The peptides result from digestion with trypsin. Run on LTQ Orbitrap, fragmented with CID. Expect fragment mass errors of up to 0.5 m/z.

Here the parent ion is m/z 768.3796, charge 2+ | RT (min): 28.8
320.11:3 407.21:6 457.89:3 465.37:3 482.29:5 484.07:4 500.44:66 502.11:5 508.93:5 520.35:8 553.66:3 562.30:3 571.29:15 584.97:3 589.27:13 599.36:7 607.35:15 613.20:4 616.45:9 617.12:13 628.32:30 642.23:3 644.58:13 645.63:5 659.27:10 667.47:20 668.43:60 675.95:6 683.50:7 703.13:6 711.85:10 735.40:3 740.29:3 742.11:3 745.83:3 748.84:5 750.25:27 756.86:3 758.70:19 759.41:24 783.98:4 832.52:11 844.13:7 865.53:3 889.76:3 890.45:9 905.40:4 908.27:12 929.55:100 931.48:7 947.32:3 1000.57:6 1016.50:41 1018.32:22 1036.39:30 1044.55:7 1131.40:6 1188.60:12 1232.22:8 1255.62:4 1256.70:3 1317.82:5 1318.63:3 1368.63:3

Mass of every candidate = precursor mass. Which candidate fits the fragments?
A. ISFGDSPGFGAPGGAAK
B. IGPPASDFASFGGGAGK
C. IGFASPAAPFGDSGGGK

Candidate A: ISFGDSPGFGAPGGAAK. b and y ions matched in the spectrum: 17 for A, 2 for B and 7 for C.

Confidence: firm
Ions assigned:
| m/z | ion |
|---|---|
| 320.11 | a3 |
| 465.37 | y11++ |
| 482.29 | y6-H2O |
| 500.44 | y6 |
| 508.93 | y12++ |
| 520.35 | b5 |
| 571.29 | y7 |
| 589.27 | b6-H2O |
| 607.35 | b6 |
| 628.32 | y8 |
| 668.43 | y15++ |
| 711.85 | y16++ |
| 759.41 | parent-H2O++ |
| 832.52 | y10 |
| 890.45 | b9-H2O |
| 908.27 | b9 |
| 929.55 | y11 |
| 947.32 | b10-H2O |
| 1016.50 | y12 |
| 1018.32 | b11-H2O |
| 1036.39 | b11 |
| 1188.60 | y14 |